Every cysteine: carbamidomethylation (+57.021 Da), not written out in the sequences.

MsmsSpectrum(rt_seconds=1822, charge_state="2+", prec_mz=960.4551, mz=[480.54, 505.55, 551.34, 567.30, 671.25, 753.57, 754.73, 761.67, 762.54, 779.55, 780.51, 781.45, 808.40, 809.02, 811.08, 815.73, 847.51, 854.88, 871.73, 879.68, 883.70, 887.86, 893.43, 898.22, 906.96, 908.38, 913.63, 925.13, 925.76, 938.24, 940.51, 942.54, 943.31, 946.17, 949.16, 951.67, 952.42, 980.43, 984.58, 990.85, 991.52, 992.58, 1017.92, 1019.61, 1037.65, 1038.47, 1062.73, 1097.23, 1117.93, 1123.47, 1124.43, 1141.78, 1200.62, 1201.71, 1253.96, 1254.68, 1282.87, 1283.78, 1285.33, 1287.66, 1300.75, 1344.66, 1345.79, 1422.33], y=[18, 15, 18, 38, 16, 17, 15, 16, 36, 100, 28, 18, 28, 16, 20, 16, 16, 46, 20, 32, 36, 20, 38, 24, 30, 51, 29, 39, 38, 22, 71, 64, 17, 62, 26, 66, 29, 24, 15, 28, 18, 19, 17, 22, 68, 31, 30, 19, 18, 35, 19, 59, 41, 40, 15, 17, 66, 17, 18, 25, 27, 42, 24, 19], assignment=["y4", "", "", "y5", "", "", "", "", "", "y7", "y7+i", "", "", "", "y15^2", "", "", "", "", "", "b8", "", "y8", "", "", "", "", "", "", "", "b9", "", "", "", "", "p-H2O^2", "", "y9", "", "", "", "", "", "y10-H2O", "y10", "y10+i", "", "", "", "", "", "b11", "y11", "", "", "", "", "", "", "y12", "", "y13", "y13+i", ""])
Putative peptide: VLSFEGSYGSNPDSGYLK 99%
Calculated monoisotopic mass: 1918.8949 Da
Intensity explained: 38%
Cleavages seen: 10 of 17
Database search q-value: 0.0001
Residues whose order the peaks leave open: V1-S3, F4-E5, P12-D13, G15-K18

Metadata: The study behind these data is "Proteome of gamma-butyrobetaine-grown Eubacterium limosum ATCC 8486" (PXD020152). The sample originates from Eubacterium limosum. Experimental condition: strain: ATCC 8486; genome: CP019962.1; material: cells; treatment: gamma-butyrobetaine as growth substrate; dose: 50 mM; medium: defined anaerobic low salt medium. The proteins underwent trypsin digestion. Data acquired on Orbitrap Fusion. Fragment m/z values are accurate only to about 0.5.